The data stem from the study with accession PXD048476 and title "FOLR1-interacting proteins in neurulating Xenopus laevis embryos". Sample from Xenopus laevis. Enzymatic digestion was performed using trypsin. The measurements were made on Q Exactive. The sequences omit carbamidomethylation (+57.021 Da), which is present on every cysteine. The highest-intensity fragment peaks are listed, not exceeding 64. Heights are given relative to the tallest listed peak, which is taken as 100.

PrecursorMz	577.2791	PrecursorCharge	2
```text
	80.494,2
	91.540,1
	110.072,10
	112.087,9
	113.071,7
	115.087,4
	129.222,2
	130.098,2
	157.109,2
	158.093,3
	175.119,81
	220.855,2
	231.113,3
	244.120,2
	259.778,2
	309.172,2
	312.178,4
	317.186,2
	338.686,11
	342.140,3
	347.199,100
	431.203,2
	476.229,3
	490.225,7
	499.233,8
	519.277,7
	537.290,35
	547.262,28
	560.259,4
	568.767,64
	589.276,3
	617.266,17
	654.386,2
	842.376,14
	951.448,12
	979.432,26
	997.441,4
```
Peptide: [-17.0265]-QFSDRPQHR (confidence 95%)
Modified residues: cyclisation to pyroglutamate on the N-terminus | Matched intensity: 83% | Neutral mass: 1152.544 Da | Residues whose order the peaks leave open: Q1-D4, P6-Q7
Annotation:
y1 +R	175.12
y2 +H	312.18
y4 +PQ	537.29
y5^2 +R	347.20
b5	617.27
b7 +PQ	842.38
b8 +H	979.43
b8^2	490.23
y1-H2O	157.11
y1-NH3	158.09
y4-H2O	519.28
y5-NH3^2	338.69
a2	231.11
a5	589.28
a8	951.45
p-NH3^2	568.77
immonium H	110.07
immonium R-NH3	112.09